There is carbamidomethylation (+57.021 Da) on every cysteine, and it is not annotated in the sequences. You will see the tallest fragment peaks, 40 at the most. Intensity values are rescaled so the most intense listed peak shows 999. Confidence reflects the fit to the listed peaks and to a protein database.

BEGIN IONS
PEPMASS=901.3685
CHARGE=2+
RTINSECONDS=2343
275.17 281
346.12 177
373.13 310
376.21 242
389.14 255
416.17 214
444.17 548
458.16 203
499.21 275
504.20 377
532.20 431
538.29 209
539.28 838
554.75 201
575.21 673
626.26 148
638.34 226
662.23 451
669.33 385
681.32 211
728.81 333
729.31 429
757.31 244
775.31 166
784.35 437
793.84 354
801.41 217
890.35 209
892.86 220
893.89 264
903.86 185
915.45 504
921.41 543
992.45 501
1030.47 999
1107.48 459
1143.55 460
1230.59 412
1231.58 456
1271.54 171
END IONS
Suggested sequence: TDEWYDAHDMSIYR
Confidence in the match: 99%
Modifications: none; Error: -10.5 ppm; Explained intensity: 32%; Bonds covered: 8 of 13; Neutral mass: 1800.722 Da; Order not shown by the fragments: T1-E3, S11-R14
Peak labels: 921.41 [y7], 992.45 [y8], 1107.48 [y9], 784.35 [y6], 532.20 [b4], 729.31 [y11(2+)+i], 669.33 [y5], 504.20 [a4], 728.81 [y11(2+)], 892.86 [p-NH3(2+)], 538.29 [y4], 346.12 [b3]

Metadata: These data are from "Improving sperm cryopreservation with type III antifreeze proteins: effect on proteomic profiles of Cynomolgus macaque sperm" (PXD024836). Recorded for this sample: organism: Macaca fascicularis; material: sperm. Enzyme: trypsin. These spectra were measured on timsTOF Pro.